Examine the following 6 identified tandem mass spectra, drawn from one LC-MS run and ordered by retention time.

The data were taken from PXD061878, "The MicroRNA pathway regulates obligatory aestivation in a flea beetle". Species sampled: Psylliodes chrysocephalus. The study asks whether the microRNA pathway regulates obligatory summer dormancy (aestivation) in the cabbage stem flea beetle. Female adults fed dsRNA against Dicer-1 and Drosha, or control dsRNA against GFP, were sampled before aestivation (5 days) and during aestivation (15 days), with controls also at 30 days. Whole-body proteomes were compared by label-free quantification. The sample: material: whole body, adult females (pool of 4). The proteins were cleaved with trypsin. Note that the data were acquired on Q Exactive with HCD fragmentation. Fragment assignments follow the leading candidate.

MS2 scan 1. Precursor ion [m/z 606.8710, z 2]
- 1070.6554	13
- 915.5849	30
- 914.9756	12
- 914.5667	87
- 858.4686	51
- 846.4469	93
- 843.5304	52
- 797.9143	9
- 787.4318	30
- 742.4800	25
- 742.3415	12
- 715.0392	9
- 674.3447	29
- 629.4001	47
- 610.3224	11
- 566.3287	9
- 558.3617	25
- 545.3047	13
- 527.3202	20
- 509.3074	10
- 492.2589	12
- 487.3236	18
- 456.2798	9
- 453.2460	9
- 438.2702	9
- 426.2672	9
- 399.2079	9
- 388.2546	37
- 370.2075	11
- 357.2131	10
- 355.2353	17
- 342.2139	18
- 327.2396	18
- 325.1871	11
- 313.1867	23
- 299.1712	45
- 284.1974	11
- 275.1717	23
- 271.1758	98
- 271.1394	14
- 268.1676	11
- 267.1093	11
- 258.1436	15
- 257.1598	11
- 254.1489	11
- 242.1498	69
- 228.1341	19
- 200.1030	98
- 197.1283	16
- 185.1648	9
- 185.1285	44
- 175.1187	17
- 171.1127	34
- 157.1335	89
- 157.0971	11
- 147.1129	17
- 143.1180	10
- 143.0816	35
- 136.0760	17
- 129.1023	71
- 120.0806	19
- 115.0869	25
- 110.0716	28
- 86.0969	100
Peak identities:
ion	m/z
y1+ +K	147.11
y2+ +Q	275.17
y3+ +I	388.25
y4+ +V	487.32
y5+ +A	558.36
y6+ +A	629.40
y7+ +L	742.48
y8+ +T	843.53
y9+ +A	914.57
y11+ +GV	1070.66
b2+ +AA	143.08
b3+ +G	200.10
b4+ +V	299.17
b5+ +A	370.21
y1-H2O+	129.10
y2-H2O+	257.16
y2-NH3+	258.14
y11-NH3++	527.32
b6-H2O+	453.25
b7-H2O+	566.33
a2+	115.09
a4+	271.18
a5+	342.21
int AGV	228.13
int AAV	242.15
int AVI	284.20
int LAAV	355.24
int ATLA	357.21
immonium L/I	86.10
Sequence: AAGVATLAAVIQK (confidence 0.99)
Mass error: +3.0 ppm; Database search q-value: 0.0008; Cleavage: one end was not made by the enzyme; Order taken from the database: none

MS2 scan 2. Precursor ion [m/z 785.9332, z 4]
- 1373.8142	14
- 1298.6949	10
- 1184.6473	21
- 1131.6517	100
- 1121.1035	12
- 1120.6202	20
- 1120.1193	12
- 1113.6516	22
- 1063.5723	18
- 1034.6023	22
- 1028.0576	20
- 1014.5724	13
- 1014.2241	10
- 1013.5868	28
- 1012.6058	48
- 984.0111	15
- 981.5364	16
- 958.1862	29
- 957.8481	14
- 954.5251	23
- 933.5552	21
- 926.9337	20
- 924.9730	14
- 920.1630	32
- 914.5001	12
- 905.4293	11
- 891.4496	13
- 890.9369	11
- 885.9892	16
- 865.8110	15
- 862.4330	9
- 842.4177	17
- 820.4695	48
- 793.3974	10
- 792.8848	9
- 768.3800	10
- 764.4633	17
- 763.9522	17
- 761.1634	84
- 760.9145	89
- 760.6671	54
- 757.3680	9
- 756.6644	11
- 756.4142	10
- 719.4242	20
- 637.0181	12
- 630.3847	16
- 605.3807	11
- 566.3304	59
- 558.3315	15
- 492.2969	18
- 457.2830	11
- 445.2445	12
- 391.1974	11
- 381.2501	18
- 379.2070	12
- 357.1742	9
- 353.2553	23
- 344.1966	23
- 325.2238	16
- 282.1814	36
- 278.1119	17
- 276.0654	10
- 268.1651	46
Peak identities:
ion	m/z
y3+ +FGR	379.21
y4+ +L	492.30
y5+ +L	605.38
y6+ +N	719.42
y7+ +T	820.47
y8+ +I	933.56
y9+ +T	1034.60
y10+ +P	1131.65
y10++	566.33
y11++ +K	630.38
y14++ +APV	763.95
y16++ +ED	885.99
y17++ +H	954.53
y18++ +F	1028.06
y19++ +A	1063.57
y20++ +L	1120.12
y21++ +E	1184.65
y23+++ +NI	865.81
y24+++ +Y	920.16
y25+++ +I	957.85
y26+++ +A	981.54
y27++++ +P	760.67
b3+ +VPA	268.17
b4+ +I	381.25
b9+	1013.59
b15++	842.42
b16++ +P	890.94
y10-H2O+	1113.65
a4+	353.26
int YN	278.11
int PAI	282.18
int PVK	325.22
int IYN	391.20
int PAIY	445.24
y27++++ iso1	760.91
y27++++ iso2	761.16
y25+++ iso1	958.19
y20++ iso1	1120.62
Sequence: VPAIYNIELAFHEDAPVKPTITNLLFGR picked at isotope +2 (confidence 0.95)
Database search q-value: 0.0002; Order taken from the database: N6-I7, E13-D14, F26-R28

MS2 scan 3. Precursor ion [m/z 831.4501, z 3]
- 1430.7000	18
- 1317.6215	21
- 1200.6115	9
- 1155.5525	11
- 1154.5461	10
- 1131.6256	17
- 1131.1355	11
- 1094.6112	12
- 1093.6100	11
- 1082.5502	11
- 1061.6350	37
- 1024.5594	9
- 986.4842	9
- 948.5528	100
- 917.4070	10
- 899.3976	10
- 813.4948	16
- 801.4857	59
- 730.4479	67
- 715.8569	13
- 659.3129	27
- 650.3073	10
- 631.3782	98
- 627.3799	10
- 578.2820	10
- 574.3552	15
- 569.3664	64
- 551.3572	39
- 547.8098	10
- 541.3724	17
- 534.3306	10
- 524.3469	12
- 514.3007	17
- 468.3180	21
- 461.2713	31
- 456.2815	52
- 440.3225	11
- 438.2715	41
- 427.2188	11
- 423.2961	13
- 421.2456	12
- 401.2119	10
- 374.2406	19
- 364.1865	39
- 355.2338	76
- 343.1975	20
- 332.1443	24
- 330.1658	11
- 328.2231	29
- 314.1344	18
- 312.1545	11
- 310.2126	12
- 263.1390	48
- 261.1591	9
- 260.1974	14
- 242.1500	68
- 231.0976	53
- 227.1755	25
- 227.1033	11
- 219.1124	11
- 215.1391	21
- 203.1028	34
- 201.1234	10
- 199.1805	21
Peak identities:
ion	m/z
y2+ +LK	260.20
y3+ +N	374.24
y4+ +S	461.27
y5+ +L	574.36
y6+ +G	631.38
y7+ +V	730.45
y8+ +A	801.49
y9+ +F	948.55
y10+ +I	1061.64
y21++	1131.14
b2+ +TE	231.10
b3+ +T	332.14
b8+	917.41
b12+	1317.62
b12++	659.31
b13+ +L	1430.70
b13++	715.86
b3-H2O+	314.13
b4-H2O+	427.22
b8-H2O+	899.40
b12-H2O++	650.31
a2+	203.10
int LI-CO	199.18
int LS	201.12
int TL	215.14
int FA	219.11
int LI	227.18
int IF	261.16
int TLD-H2O	312.15
int TLD	330.17
int KSNA	401.21
Sequence: TETLDEDLKSNALIFAVGLSNLK picked at isotope +1 (confidence 0.99)
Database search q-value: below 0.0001; Order taken from the database: T1-E2, L4-L8, K9-A12, L22-K23

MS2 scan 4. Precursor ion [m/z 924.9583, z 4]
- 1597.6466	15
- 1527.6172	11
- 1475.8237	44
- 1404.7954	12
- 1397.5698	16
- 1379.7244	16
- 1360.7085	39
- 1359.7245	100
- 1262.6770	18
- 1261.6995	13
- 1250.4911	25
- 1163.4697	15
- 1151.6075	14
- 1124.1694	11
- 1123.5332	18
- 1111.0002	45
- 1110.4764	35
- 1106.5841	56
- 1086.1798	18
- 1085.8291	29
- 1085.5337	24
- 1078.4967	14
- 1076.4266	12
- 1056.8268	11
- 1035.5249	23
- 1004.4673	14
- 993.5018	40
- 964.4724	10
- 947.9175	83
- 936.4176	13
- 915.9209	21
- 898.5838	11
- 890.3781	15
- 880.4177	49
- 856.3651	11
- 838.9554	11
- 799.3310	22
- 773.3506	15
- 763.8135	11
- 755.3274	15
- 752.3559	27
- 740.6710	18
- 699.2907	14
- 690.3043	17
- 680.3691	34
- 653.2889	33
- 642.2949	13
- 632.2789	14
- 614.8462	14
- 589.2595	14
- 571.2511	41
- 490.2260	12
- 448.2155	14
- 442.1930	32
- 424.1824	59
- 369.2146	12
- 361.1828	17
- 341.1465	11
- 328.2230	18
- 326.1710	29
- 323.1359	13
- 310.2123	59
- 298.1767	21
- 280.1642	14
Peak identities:
ion	m/z
y3+ +ADR	361.18
y4+ +S	448.22
y6+ +GH	642.29
y8+ +TM[+15.9949]	890.38
y10+ +GE	1076.43
y11+ +S	1163.47
y12+ +S	1250.49
y13+ +F	1397.57
y13++	699.29
y14++ +E	763.81
y15+ +A	1597.65
y15++	799.33
y18++ +PSI	947.92
y18+++	632.28
y19++ +L	1004.47
y21+++ +PD	740.67
b3+ +LTL	328.22
b8+	898.58
b12+	1404.80
b13+ +A	1475.82
y18-CH4SO++	915.92
b3-H2O+	310.21
int LPS-H2O	280.16
int LPS	298.18
int PDL	326.17
int PSIA	369.21
Sequence: LTLLSTIRPDFFAPDLPSIAEFSSGETM[+15.9949]GHSADR picked at isotope +2 (confidence 0.90)
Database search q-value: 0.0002; Order taken from the database: L1-L3, L4-R8, P9-F12, P14-D15, P17-I19, G25-E26, T27-M28, G29-H30, A32-R34

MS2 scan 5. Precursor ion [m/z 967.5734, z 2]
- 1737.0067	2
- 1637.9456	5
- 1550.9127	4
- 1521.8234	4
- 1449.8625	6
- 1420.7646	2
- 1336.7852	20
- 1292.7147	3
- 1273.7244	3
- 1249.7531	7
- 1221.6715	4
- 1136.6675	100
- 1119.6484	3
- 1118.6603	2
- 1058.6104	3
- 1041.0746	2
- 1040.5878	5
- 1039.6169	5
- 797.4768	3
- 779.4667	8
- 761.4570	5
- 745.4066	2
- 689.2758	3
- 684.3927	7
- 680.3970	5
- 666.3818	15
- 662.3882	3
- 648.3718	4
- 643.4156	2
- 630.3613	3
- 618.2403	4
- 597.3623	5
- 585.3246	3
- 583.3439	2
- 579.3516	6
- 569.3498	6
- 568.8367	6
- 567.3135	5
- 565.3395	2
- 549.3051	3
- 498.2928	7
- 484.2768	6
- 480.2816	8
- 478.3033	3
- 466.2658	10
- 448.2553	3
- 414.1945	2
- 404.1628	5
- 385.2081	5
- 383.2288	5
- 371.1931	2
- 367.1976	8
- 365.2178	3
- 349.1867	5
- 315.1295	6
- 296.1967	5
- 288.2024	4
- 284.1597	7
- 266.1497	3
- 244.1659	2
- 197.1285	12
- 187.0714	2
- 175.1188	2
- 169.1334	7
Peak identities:
ion	m/z
y1+ +R	175.12
y2+ +L	288.20
y5+ +ILE	643.42
y9+	1039.62
y10+ +P	1136.67
y10++	568.84
y11+ +I	1249.75
y12+ +S	1336.79
y13+ +I	1449.86
y14+ +T	1550.91
y15+ +S	1637.95
y16+ +V	1737.01
b2+ +VP	197.13
b3+ +V	296.20
b4+ +S	383.23
b5+ +T	484.28
b6+ +I	597.36
b7+ +S	684.39
b8+ +I	797.48
y10-H2O+	1118.66
y10-NH3+	1119.65
b4-H2O+	365.22
b5-H2O+	466.27
b6-H2O+	579.35
b7-H2O+	666.38
b8-H2O+	779.47
a2+	169.13
int GE	187.07
int PVS-H2O	266.15
int PVS	284.16
int PVST	385.21
int PVSTI	498.29
int PVSTIS	585.32
Sequence: VPVSTISIPPLGEILELR picked at isotope +1 (confidence 0.99)
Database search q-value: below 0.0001; Order taken from the database: V1-P2, P10-E13, I14-E16

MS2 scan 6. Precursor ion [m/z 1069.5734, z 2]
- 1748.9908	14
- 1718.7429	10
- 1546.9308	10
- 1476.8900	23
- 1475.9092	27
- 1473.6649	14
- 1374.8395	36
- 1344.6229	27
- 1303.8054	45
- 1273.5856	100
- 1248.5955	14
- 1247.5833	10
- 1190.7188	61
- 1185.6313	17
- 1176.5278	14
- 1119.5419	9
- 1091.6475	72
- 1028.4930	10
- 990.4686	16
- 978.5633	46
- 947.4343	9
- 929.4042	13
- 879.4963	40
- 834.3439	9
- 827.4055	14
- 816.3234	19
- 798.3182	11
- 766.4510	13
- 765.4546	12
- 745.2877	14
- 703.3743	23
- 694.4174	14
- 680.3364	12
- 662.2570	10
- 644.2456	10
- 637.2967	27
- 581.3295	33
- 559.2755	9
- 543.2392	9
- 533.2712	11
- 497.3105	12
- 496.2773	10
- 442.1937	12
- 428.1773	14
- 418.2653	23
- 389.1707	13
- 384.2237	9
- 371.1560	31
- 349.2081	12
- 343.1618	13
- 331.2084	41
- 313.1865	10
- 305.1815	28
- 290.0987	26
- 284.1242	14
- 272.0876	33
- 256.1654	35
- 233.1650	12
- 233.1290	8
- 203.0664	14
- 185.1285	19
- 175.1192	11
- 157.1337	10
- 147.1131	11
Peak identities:
ion	m/z
y1+ +K	147.11
y3+ +SA	305.18
y4+ +L	418.27
y5+ +Y	581.33
y6+ +L	694.42
y7+ +A	765.45
y8+ +N	879.50
y9+ +V	978.56
y10+ +L	1091.65
y11+ +V	1190.72
y12+ +L	1303.81
y13+ +A	1374.84
y14+ +T	1475.91
y15+ +A	1546.93
y17+ +SD	1748.99
b2+ +SD	203.07
b3+ +S	290.10
b4+ +V	389.17
b7+ +SDA	662.26
b9+ +TA	834.34
b10+ +L	947.43
b3-H2O+	272.09
b4-H2O+	371.16
b7-H2O+	644.25
b11-H2O+	1028.49
int AL-CO	157.13
int AL	185.13
y7+ iso1	766.45
Sequence: SDSVSDATALVLVNALYLSAK picked at isotope +1 (confidence 0.99)
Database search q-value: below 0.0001; Order taken from the database: S1-D2, S5-D6, S19-A20